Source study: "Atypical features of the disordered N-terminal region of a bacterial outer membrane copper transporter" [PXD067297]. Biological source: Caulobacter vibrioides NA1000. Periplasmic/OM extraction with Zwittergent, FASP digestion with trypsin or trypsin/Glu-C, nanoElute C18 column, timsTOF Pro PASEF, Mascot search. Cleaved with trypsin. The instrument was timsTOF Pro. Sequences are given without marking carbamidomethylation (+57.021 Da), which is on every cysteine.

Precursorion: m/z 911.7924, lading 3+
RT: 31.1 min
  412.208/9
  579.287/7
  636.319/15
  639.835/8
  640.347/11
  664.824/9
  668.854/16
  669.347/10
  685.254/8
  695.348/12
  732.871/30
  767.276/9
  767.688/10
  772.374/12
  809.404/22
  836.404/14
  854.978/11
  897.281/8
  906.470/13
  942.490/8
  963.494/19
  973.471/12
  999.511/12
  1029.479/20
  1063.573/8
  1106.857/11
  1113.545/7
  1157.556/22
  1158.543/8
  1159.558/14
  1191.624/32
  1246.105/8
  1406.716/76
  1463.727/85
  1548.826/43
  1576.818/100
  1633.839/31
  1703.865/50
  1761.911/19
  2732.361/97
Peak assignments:
809.404 y7
1029.479 y9
1157.556 y11
579.287 y11++
1063.573 b10
1191.624 b11
639.835 b12++
1406.716 b14
1463.727 b15
1576.818 b16
1633.839 b17
1761.911 b19
1113.545 b23++
695.348 b14-NH3++
1548.826 a16
Likeliest peptide: YVGHGHTVIVQSGAGLGAGYADDVYVK - high, 90%
Mods: none | Mass error: -0.2 ppm | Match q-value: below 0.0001 | Protein: Alanine dehydrogenase (CCNA_03689, A0A0H3CC84) | Residues: 26-52 | Taxon: Caulobacter vibrioides | Order not shown by the fragments: Y1-V10, G13-A14, A21-D23, V24-K27